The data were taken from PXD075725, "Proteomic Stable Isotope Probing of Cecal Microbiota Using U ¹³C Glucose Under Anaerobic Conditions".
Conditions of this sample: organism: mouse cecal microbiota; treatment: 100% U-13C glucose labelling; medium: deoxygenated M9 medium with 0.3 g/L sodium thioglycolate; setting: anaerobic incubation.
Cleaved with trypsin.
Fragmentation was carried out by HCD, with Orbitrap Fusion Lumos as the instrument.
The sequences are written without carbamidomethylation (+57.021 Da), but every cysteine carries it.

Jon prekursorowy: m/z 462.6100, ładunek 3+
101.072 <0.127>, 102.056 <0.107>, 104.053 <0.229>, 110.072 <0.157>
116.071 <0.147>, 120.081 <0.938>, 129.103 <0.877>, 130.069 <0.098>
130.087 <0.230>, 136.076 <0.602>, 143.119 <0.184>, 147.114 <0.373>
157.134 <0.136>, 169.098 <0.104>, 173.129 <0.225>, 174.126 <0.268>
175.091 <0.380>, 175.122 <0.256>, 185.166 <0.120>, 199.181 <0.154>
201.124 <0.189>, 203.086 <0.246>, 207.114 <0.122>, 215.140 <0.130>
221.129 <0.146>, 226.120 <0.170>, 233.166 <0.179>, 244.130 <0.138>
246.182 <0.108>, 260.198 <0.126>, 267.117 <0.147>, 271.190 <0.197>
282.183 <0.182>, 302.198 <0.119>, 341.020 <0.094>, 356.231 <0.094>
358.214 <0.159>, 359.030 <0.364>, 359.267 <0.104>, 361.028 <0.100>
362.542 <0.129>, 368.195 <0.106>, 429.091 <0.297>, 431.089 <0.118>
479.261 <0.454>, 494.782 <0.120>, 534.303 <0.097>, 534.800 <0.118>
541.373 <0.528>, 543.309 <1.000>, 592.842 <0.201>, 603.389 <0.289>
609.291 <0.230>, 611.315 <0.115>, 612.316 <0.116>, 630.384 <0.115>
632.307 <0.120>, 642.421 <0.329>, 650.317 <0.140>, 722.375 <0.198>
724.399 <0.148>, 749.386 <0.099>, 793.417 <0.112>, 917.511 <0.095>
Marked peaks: 147.114: y1+ +K, 246.182: y2+ +V, 359.267: y3+ +L, 603.389: y5+ +PF, 302.198: y5++, 917.511: y8+ +EGQ, 356.231: b3+ +INK, 129.103: y1-H2O+, 130.087: y1-NH3+, 101.072: immonium Q, 102.056: immonium E, 120.081: immonium F
Possible peptides:
1) INKIEGQPFLVK (0.99)
PTMs: none
Calculated monoisotopic mass: 1384.8078 Da
Error: +0.2 ppm
Intensity explained: 25%
Cleavages seen: 6 of 11
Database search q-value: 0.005
Neutral mass: 1384.808 Da
Stretches of unproven order: I1-K3, E5-Q7, P8-F9